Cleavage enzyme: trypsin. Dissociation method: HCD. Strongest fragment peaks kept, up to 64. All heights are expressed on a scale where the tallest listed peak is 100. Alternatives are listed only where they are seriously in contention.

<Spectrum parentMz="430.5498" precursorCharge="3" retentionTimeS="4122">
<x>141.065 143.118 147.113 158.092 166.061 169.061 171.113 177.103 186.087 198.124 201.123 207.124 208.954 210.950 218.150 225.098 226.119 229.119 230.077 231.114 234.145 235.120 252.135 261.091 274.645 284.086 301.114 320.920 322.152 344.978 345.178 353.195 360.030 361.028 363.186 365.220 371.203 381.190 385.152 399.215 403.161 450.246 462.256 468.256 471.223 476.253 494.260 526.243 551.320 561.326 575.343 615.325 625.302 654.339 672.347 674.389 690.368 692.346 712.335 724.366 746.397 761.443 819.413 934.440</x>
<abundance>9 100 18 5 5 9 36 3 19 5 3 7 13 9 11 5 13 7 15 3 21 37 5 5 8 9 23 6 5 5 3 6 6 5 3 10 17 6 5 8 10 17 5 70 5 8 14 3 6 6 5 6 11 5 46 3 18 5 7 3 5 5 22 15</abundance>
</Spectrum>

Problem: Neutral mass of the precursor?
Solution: A neutral mass of 1288.628 Da follows from (m/z − 1.00728) × 3.

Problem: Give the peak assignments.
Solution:
- y(1) +K, 147.11
- y(2) +S, 234.15
- y(3) +H, 371.20
- y(4) +P, 468.26
- y(5) +F, 615.33
- y(6) +G, 672.35
- y(7) +F, 819.41
- y(8) +D, 934.44
- b(2) +AV, 171.11
- b(5) +AND, 471.22
- y(3)-H2O, 353.20
- y(3)-H2O^2+, 177.10
- y(4)-H2O, 450.25
- y(4)-NH3^2+, 226.12
- y(6)-H2O, 654.34
- a(2), 143.12
- internal-AN-CO, 158.09
- internal-AN, 186.09
- internal-PH-CO, 207.12
- internal-HS, 225.10
- internal-ND, 230.08
- internal-PH, 235.12
- internal-AND, 301.11
- internal-PHS, 322.15

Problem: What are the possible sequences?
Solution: AVANDFGFPHSK (high, 90%)

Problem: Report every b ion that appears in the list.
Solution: b2 and b5.